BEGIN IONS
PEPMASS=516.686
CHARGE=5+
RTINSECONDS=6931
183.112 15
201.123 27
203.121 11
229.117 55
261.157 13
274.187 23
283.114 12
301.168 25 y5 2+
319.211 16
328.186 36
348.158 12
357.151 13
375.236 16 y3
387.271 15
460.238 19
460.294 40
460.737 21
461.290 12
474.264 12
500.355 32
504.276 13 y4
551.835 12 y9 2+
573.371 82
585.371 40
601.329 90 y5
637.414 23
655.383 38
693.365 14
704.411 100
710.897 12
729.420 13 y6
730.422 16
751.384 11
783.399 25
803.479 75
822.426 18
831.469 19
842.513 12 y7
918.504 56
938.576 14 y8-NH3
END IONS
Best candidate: KGSYVGIHSTGFKDFLLKPELSR
How sure: 90%
Close rivals: none found
Modified residues: none; Monoisotopic mass: 2578.3908 Da; Backbone bonds with an ion: 6 of 22; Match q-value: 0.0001; Protein's organism: Saccharomyces cerevisiae; Precursor neutral mass: 2578.394 Da

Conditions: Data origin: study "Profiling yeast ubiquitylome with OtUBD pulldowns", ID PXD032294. Material from Saccharomyces cerevisiae was analysed. Conditions of this sample: material: whole cell lysate, affinity pulldown eluate; medium: YPD; time: mid-exponential phase. The digestion used trypsin. The instrument was Q Exactive.